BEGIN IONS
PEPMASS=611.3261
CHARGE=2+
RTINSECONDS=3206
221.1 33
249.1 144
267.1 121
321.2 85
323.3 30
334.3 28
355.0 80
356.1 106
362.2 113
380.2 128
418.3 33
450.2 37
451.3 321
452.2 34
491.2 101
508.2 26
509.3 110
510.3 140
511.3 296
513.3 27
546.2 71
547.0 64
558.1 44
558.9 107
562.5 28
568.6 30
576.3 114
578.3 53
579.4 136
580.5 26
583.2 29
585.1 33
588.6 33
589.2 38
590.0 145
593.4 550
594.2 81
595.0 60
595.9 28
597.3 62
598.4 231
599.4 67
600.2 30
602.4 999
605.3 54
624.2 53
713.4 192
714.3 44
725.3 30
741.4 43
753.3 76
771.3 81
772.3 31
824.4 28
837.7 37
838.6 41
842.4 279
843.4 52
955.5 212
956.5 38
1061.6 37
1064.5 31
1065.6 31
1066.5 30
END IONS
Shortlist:
#1 EHIEDFK[+304.2071] (0.99)
Modified residues: a TMTpro tag on K7
Precursor mass error: +1.2 ppm
Backbone bonds with an ion: 5 of 6
Protein match: Activity-dependent neuroprotector homeobox protein (ADNP, Q9H2P0)
Location: 33-39
Protein's organism: Homo sapiens
Observed mass: 1220.638 Da
Order taken from the database: E1-H2
Fragment matches: 451.3 is y1; 598.4 is y2; 713.4 is y3; 842.4 is y4; 955.5 is y5; 267.1 is b2; 380.2 is b3; 509.3 is b4; 624.2 is b5; 771.3 is b6; 824.4 is y4-H2O; 249.1 is b2-H2O; 362.2 is b3-H2O; 491.2 is b4-H2O; 753.3 is b6-H2O; 602.4 is p-H2O++; 452.2 is y1 isotope; 599.4 is y2 isotope; 714.3 is y3 isotope; 772.3 is b6 isotope; 843.4 is y4 isotope; 956.5 is y5 isotope

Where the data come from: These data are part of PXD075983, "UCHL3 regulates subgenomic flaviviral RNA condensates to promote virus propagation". Organism(s): Homo sapiens. The study asks which host proteins associate with Zika virus subgenomic flaviviral RNA (sfRNA) during infection. HEK293 cells expressing a BoxB-tagged sfRNA or a control RNA motif together with the BASU biotin ligase were infected with Zika virus or mock-infected, and biotinylated proteins were captured on streptavidin and quantified by isobaric-labelled LC-MS/MS. Experimental condition: strain: HEK293; material: streptavidin pulldown of cell lysate; extract: biotinylated proteins (BASU proximity labelling, streptavidin enrichment); mixed conditions: ZIKV sfRNA-BoxB or control RNA motif, Zika virus or mock infection. Proteolysis: trypsin. Note that the data were acquired on Q Exactive HF with CID fragmentation. Expect fragment mass errors of up to 0.5 m/z.